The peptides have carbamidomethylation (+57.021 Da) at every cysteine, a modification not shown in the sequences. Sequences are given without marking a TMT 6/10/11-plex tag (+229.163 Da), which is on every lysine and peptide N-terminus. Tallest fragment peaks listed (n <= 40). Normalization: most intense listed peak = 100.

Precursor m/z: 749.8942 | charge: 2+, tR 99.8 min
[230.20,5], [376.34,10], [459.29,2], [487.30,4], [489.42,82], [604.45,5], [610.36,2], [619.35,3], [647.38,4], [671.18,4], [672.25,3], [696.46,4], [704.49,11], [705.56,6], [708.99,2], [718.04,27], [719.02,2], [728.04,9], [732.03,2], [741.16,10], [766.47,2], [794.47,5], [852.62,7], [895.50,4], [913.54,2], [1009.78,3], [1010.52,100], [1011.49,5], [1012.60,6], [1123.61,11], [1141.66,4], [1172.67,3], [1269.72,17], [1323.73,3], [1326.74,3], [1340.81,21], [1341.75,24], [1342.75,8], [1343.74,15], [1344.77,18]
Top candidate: PCCFTDLK
Confidence: 99%
Other contenders: n/a
Calculated mass: 1497.7726 Da
Precursor error: +0.9 ppm
Bond coverage: 7 of 7
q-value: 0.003
Taxon: Homo sapiens
Observed mass: 1497.774 Da
Fragment matches:
376.34: y_1
459.29: a_2
487.30: b_2
489.42: y_2
604.45: y_3
619.35: a_3
647.38: b_3
741.16: precursor-H2O++
766.47: a_4
794.47: b_4
852.62: y_5
895.50: b_5
1010.52: b_6
1011.49: b_6 isotope
1012.60: y_6
1123.61: b_7
1172.67: y_7

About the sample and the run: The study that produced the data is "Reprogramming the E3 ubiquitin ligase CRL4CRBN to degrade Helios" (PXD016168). Sample species: Homo sapiens. Recorded for this sample: run type: fraction series; strain: Jurkat; material: cells; health: T-cell acute lymphoblastic leukemia cell line; time: 4 hours; tmt channels: vehicle (DMSO) x3, ALV1 1 µM, ALV2 1 µM; fraction: 19. Proteolysis was carried out with trypsin. Instrument used: Orbitrap Fusion Lumos. Fragmentation used: CID. Fragment tolerance: 0.5 m/z.